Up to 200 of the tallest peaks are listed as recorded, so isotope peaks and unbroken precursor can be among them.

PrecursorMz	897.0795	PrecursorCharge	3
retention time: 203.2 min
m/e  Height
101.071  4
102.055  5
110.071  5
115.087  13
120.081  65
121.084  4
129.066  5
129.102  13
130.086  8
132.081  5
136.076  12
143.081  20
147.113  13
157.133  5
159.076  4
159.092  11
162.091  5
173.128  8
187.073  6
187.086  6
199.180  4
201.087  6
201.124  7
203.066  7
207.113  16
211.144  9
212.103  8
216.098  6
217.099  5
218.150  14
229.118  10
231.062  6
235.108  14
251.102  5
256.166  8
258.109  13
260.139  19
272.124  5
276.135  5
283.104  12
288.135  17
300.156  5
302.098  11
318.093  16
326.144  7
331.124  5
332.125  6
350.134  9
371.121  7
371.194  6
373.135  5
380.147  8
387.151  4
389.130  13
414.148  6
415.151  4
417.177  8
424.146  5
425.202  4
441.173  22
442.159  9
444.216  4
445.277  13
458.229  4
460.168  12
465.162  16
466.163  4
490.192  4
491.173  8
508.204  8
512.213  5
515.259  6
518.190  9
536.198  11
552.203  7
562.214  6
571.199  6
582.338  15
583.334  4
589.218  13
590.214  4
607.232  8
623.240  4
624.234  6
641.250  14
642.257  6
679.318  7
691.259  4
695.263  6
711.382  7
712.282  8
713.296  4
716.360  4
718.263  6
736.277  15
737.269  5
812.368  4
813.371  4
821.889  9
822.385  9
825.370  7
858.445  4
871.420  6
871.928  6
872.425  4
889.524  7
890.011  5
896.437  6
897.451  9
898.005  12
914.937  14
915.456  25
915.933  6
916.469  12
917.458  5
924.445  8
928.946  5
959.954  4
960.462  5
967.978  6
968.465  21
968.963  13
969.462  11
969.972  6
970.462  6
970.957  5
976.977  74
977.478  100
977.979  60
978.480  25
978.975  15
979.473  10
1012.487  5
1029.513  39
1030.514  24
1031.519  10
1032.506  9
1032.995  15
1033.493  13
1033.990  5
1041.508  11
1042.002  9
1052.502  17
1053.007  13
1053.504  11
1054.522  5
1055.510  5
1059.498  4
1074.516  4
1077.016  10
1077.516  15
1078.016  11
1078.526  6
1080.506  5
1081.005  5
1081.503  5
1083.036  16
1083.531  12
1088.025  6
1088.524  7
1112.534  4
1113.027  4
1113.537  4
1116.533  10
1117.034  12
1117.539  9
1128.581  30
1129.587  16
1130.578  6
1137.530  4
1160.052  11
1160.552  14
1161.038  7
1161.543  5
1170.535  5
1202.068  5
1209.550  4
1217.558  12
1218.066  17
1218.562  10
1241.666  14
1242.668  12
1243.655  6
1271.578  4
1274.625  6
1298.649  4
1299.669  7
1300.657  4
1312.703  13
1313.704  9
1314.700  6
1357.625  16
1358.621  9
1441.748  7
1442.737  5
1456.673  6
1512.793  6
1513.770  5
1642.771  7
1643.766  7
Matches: {"FSDDAAEPNNDAEALVNGFEHGGLAK picked at isotope +1": "90%"}
Share of listed intensity explained: 54%
Source protein: Protein bicaudal D homolog 2 (BICD2, Q8TD16)
Assigned peaks: imm E = 102.055, imm H = 110.071, int. AA-CO = 115.087, imm F = 120.081, imm F isotope = 121.084, y1-H2O = 129.102, y1-NH3 = 130.086, int. AA = 143.081, y1 = 147.113, int. DA-CO = 159.076, int. DA = 187.073, int. AE = 201.087, y2-NH3 = 201.124, int. SD = 203.066, a2 = 207.113, int. PN = 212.103, b2-H2O = 217.099, y2 = 218.150, int. DD = 231.062, b2 = 235.108, int. DAA = 258.109, int. AAE = 272.124, int. DDA = 302.098, int. SDD = 318.093, int. PNN = 326.144, b3-H2O = 332.125, b3 = 350.134, int. DDAA = 373.135, int. DAAE = 387.151, int. SDDA = 389.130, int. PNND = 441.173, y5 = 445.277, b4 = 465.162, b4 isotope = 466.163, a5 = 508.204, int. PNNDA = 512.213, y10++ = 515.259, b5-H2O = 518.190, b5 = 536.198, y6 = 582.338, b6 = 607.232, int. PNNDAE = 641.250, int. PNNDAE isotope = 642.257, y7 = 711.382, b7-H2O = 718.263, b7 = 736.277, y8 = 858.445, y19-H2O++ = 967.978, y19-NH3++ = 968.465, y19-NH3++ isotope = 968.963, y19-NH3++ 2nd isotope = 969.462, y19-NH3++ 3rd isotope = 969.972, y19++ = 976.977, y19++ isotope = 977.478, y19++ 2nd isotope = 977.979, y19++ 3rd isotope = 978.480, y10-NH3 = 1012.487, y10 = 1029.513, y10 isotope = 1030.514, y10 2nd isotope = 1031.519, y20++ = 1041.508, y20++ isotope = 1042.002, y21++ = 1077.016, y21++ isotope = 1077.516, y21++ 2nd isotope = 1078.016, y21++ 3rd isotope = 1078.526, y22++ = 1112.534, y22++ isotope = 1113.027, y22++ 2nd isotope = 1113.537, y11 = 1128.581, y11 isotope = 1129.587, y23-H2O++ = 1161.038, y23-H2O++ isotope = 1161.543, y12 = 1241.666, y12 isotope = 1242.668, y13 = 1312.703, y13 isotope = 1313.704, y13 2nd isotope = 1314.700, y14 = 1441.748, y15 = 1512.793

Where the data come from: Organism of origin: Homo sapiens. The sample: material: cell line; strain: A2780. Protease: trypsin. How were the ions fragmented? By HCD.